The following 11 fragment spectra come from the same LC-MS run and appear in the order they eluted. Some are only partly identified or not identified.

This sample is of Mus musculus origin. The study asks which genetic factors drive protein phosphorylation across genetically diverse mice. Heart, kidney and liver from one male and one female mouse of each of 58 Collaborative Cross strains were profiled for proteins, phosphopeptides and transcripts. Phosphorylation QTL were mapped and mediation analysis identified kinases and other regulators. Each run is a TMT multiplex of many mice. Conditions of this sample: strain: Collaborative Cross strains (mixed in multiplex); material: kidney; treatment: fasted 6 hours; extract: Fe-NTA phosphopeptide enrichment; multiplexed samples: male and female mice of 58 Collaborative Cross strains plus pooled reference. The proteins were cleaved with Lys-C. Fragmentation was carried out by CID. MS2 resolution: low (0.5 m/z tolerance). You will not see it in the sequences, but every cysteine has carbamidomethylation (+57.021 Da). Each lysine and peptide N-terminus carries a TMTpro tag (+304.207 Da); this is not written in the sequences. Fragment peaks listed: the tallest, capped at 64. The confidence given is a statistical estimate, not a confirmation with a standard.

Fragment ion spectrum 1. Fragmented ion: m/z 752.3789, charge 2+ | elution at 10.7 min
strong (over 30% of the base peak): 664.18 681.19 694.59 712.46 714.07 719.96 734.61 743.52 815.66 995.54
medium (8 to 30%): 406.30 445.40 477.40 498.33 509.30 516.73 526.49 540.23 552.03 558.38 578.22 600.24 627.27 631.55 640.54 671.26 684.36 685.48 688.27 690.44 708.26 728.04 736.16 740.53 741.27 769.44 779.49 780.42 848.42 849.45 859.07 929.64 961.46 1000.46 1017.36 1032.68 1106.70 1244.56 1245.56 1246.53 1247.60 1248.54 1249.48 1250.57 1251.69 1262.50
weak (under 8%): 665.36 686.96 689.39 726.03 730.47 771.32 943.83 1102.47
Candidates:
#1 TASTNS[Phospho]IAQAR (fairly high)
Peak annotations: 406.30 is b1 | 445.40 is y4 | 477.40 is b2 | 558.38 is y5 | 627.27 is y6-H3PO4 | 708.26 is y6-NH3 | 741.27 is y7-H3PO4 | 743.52 is precursor-H2O²⁺ | 779.49 is b5 | 848.42 is b6-H3PO4 | 849.45 is b6-H3PO4 M+1 | 961.46 is b7-H3PO4 | 1000.46 is y10-H3PO4 | 1032.68 is b8-H3PO4 | 1102.47 is a8

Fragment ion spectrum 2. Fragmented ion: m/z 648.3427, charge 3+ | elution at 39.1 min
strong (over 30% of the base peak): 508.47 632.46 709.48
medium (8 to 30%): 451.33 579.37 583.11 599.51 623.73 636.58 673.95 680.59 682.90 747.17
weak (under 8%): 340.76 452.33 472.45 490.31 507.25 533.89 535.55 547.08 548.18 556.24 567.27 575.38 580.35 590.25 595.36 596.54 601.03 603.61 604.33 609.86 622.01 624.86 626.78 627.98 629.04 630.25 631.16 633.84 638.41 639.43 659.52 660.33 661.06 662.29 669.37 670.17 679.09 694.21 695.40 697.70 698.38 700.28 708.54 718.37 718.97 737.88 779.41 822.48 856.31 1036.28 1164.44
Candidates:
#1 SLSGS[Phospho]GYGAVTAGK (low)
#2 S[Phospho]LSGSGYGAVTAGK (very low)
#3 SLS[Phospho]GSGYGAVTAGK (very low)
The doubt is over which residue is modified.
Peak annotations (best match): 340.76 is y4²⁺ | 451.33 is y1 | 452.33 is y1 M+1 | 508.47 is y2 | 533.89 is b9-H3PO4²⁺ | 579.37 is y3 | 580.35 is y3 M+1 | 583.11 is b9²⁺ | 632.46 is b10²⁺ | 633.84 is b11-H3PO4²⁺ | 669.37 is b12-H3PO4²⁺ | 673.95 is b11-H2O²⁺ | 680.59 is y4 | 682.90 is b11²⁺ | 709.48 is b12-H2O²⁺ | 747.17 is b13²⁺ | 1164.44 is b9

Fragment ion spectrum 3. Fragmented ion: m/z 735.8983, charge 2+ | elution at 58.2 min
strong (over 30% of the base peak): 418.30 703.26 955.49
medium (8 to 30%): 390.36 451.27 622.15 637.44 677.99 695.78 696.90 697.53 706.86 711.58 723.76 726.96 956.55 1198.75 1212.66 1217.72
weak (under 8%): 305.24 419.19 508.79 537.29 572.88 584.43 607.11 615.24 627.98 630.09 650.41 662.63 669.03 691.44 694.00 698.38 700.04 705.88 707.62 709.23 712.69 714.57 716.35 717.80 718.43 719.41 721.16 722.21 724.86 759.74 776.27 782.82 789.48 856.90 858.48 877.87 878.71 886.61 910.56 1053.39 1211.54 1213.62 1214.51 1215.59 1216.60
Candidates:
#1 LPS[Phospho]SSLLVDR (medium)
#2 LPSSS[Phospho]LLVDR (very low)
The doubt is over which residue is modified.
Peak annotations (best match): 390.36 is a1 | 418.30 is b1 | 419.19 is b1 M+1 | 584.43 is b3-H3PO4 | 726.96 is precursor-H2O²⁺ | 789.48 is y7 | 858.48 is y8-H3PO4 | 955.49 is y9-H3PO4 | 1053.39 is y9 | 1198.75 is b9-H3PO4

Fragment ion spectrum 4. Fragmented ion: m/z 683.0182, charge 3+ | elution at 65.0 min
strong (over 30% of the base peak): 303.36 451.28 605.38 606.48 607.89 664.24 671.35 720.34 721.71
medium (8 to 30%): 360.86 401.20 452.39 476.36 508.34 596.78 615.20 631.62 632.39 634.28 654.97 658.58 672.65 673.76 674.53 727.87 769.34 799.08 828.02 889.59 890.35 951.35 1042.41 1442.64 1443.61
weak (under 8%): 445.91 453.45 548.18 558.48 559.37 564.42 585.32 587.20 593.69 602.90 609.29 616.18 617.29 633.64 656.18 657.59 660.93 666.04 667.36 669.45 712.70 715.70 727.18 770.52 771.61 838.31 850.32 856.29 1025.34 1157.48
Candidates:
#1 PS[Phospho]SISWDGLDPGK (low)
#2 PSS[Phospho]ISWDGLDPGK (low)
The doubt is over which residue is modified.
Peak annotations (best match): 303.36 is y3²⁺ | 360.86 is y4²⁺ | 445.91 is y6²⁺ | 451.28 is y1 | 452.39 is y1 M+1 | 508.34 is y2 | 596.78 is y8²⁺ | 605.38 is y3 | 606.48 is y3 M+1 | 607.89 is b8²⁺ | 615.20 is b9-H3PO4²⁺ | 664.24 is b9²⁺ | 671.35 is b4-H3PO4 | 672.65 is b10-H3PO4²⁺ | 712.70 is b10-H2O²⁺ | 720.34 is y4 | 721.71 is b10²⁺ | 769.34 is b4 | 799.08 is b12²⁺ | 838.31 is b5-H2O | 856.29 is b5 | 1042.41 is b6 | 1157.48 is b7 | 1442.64 is b10 | 1443.61 is b10 M+1

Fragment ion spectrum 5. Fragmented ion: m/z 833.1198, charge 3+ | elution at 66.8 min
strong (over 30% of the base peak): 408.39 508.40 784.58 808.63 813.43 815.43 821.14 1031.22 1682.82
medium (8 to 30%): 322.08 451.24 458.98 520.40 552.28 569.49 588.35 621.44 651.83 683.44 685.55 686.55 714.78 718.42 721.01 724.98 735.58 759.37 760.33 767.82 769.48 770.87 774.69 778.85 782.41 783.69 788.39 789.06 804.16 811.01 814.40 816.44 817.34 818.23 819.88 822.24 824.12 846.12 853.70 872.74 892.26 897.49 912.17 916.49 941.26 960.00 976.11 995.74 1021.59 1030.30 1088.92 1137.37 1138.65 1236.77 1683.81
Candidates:
#1 TIS[Phospho]PPSAVVETDTPPIGK (medium)
#2 TISPPS[Phospho]AVVETDTPPIGK (very low)
The doubt is over which residue is modified.
Peak annotations (best match): 408.39 is y5²⁺ | 451.24 is y1 | 458.98 is y6²⁺ | 508.40 is y2 | 588.35 is b3-H3PO4 | 621.44 is y3 | 683.44 is b10²⁺ | 718.42 is y4 | 724.98 is b11-H2O²⁺ | 782.41 is b5-H3PO4 or b12-H2O²⁺ | 815.43 is y5 | 816.44 is y5 M+1 | 916.49 is y6 | 941.26 is y16-H3PO4²⁺ | 995.74 is b16²⁺ | 1031.22 is y7 | 1137.37 is b8 | 1138.65 is b9-H3PO4 | 1236.77 is b9 | 1682.82 is b13 | 1683.81 is b13 M+1

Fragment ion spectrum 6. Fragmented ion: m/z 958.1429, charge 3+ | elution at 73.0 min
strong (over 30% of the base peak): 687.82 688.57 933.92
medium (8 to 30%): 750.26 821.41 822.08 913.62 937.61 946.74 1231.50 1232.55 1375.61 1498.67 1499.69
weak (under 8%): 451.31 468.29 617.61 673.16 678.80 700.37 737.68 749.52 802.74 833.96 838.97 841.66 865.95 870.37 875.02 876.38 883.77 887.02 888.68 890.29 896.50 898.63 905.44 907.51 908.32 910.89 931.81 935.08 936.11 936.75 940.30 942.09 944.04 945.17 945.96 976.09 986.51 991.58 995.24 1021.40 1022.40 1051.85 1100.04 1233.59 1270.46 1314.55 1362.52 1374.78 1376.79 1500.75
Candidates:
#1 ES[Phospho]GTDFPIPAVPPGTDPETEK (low)
#2 ESGT[Phospho]DFPIPAVPPGTDPETEK (very low)
The doubt is over which residue is modified.
Peak annotations (best match): 451.31 is y1 | 687.82 is y10²⁺ | 749.52 is b12-H3PO4²⁺ | 750.26 is b11²⁺ | 821.41 is y13²⁺ | 907.51 is y5 | 1021.40 is b6 | 1231.50 is b8 | 1232.55 is b8 M+1 | 1374.78 is y10 | 1498.67 is b11

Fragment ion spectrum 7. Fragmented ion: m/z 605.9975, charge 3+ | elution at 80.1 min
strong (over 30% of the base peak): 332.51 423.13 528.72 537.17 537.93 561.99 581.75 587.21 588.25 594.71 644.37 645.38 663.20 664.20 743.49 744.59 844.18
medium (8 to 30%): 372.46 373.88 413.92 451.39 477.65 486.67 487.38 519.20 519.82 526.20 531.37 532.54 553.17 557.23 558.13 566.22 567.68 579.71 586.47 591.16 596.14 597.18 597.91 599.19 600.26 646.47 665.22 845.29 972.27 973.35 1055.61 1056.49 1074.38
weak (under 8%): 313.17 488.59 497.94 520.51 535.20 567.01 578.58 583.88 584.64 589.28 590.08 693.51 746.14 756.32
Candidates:
#1 ILIVTQT[Phospho]PPYMR (medium)
#2 ILIVT[Phospho]QTPPYMR (very low)
The doubt is over which residue is modified.
Peak annotations (best match): 373.88 is y6-H3PO4²⁺ | 423.13 is y6²⁺ | 477.65 is y7-H2O²⁺ or b6-H2O²⁺ | 486.67 is y7²⁺ or b6²⁺ | 531.37 is b2 | 537.17 is y8²⁺ | 537.93 is y9-H3PO4²⁺ | 566.22 is y4 | 587.21 is y9²⁺ | 600.26 is precursor-H2O³⁺ | 644.37 is b3 | 663.20 is y5 | 743.49 is b4 | 746.14 is y6-H3PO4 | 844.18 is y6 | 972.27 is y7 | 1055.61 is b7-H3PO4 | 1074.38 is y9-H3PO4

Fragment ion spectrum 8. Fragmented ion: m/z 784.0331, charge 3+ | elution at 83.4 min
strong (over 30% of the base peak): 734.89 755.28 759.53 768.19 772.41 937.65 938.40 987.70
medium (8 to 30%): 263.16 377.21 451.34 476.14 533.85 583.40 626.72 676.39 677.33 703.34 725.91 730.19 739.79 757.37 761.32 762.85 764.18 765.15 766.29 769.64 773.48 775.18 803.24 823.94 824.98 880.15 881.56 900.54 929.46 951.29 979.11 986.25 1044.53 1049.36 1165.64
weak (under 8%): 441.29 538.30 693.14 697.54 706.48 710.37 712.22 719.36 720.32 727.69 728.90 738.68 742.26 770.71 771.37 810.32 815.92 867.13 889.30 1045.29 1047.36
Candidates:
#1 ELEQM[Oxidation]DVSS[Phospho]EVNIVNPF (medium)
#2 ELEQM[Oxidation]DVS[Phospho]SEVNIVNPF (very low)
The doubt is over which residue is modified.
Peak annotations (best match): 263.16 is y2 | 377.21 is y3 | 476.14 is y4 | 626.72 is b8²⁺ | 676.39 is b3 | 703.34 is y6 | 710.37 is b9²⁺ | 725.91 is b10-H3PO4²⁺ | 881.56 is b12²⁺ | 889.30 is b13-H3PO4²⁺ | 937.65 is b13²⁺ | 987.70 is b14²⁺ | 1165.64 is b7

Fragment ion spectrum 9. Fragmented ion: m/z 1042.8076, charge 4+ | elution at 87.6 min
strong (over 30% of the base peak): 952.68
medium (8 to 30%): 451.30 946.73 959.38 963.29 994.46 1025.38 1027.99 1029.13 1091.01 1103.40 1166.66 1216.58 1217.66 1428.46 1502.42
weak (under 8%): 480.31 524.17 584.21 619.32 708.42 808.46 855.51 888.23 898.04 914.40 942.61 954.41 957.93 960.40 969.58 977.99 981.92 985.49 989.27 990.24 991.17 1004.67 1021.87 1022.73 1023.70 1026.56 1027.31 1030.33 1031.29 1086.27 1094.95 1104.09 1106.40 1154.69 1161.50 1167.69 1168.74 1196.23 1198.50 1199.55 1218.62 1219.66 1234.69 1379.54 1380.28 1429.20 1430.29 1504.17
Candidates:
#1 ATAAPTAASSTPPPEGAT[Phospho]PQPGVHNLPVPTLFGTVK (very low)
#2 ATAAPTAASST[Phospho]PPPEGATPQPGVHNLPVPTLFGTVK (very low)
#3 ATAAPTAASS[Phospho]TPPPEGATPQPGVHNLPVPTLFGTVK (very low)
#4 ATAAPTAAS[Phospho]STPPPEGATPQPGVHNLPVPTLFGTVK (very low)
The doubt is over which residue is modified.
Peak annotations (best match): 451.30 is y1 | 619.32 is b4 | 708.42 is y4 | 855.51 is y5 | 946.73 is y24³⁺ | 959.38 is b8 | 960.40 is b8 M+1 | 1103.40 is y18²⁺ | 1166.66 is y8 | 1167.69 is y8 M+1 | 1216.58 is b11-H2O | 1217.66 is b11-H2O M+1 | 1234.69 is b11

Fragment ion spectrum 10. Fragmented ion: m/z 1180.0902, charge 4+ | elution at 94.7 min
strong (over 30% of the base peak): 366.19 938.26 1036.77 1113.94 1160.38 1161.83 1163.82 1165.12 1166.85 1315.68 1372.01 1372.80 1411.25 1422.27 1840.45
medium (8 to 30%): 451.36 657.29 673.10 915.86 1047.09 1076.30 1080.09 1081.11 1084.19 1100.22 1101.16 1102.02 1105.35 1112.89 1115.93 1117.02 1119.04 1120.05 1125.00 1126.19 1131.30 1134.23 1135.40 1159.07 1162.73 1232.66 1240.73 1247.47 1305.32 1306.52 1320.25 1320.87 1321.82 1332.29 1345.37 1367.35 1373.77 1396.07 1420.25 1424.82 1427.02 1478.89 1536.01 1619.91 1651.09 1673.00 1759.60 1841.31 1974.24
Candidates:
#1 ELEQM[Oxidation]DVSS[Phospho]EVNIVNPFALEPTTLDNEDSDTKK at M+1 (very low)
#2 ELEQM[Oxidation]DVS[Phospho]SEVNIVNPFALEPTTLDNEDSDTKK at M+1 (very low)
#3 ELEQM[Oxidation]DVS[Phospho]SEVNIVN[Deamidated]PFALEPTTLDNEDSDTKK (very low)
Peak annotations (best match): 451.36 is y1 | 1036.77 is y13²⁺ | 1084.19 is b16-H2O²⁺ | 1100.22 is y24³⁺ | 1101.16 is y14²⁺ | 1166.85 is b17²⁺ | 1305.32 is y29³⁺ | 1315.68 is y18²⁺ | 1372.01 is b21²⁺ or y19²⁺

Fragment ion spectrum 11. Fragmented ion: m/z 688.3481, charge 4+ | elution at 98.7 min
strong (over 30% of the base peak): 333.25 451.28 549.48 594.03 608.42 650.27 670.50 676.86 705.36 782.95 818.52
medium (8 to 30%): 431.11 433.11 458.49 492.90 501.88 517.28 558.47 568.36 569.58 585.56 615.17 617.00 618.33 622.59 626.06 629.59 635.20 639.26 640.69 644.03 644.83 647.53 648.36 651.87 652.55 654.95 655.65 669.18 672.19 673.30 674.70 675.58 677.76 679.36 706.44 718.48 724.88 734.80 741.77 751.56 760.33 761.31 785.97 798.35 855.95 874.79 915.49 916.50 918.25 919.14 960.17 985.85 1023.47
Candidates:
#1 LSLSPISLAESWENSS[Phospho]PPPQAR (fairly high)
#2 LSLSPISLAESWENS[Phospho]SPPPQAR (very low)
The doubt is over which residue is modified.
Peak annotations (best match): 333.25 is y6²⁺ | 568.36 is y5 | 594.03 is b9²⁺ | 618.33 is b3 | 648.36 is y6-NH3 | 674.70 is y11²⁺ | 705.36 is b4 | 706.44 is b4 M+1 | 718.48 is y12²⁺ | 782.95 is y13²⁺ | 818.52 is y14²⁺ | 874.79 is y15²⁺ | 915.49 is b6 | 916.50 is b14²⁺ | 960.17 is b15²⁺ | 1023.47 is y18²⁺